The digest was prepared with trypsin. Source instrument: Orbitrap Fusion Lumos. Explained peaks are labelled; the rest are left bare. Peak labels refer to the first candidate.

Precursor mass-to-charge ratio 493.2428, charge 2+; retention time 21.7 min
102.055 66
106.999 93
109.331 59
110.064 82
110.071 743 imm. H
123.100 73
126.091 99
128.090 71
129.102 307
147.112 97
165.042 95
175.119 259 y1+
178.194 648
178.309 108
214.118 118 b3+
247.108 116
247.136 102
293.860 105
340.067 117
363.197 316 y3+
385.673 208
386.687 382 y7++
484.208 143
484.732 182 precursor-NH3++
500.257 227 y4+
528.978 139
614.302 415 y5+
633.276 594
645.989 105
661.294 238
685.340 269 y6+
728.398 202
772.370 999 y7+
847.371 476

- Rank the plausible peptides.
  GGVSANHTSR
How sure: firm

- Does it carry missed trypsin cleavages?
  Count: 0.

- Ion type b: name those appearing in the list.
  b3.

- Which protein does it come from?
  Peroxisomal multifunctional enzyme type 2 (HSD17B4, P51659), residues 306 to 315.

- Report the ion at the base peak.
  You are looking at y7+ at m/z 772.370, which corresponds to the last 7 residues (SANHTSR), charge 1+.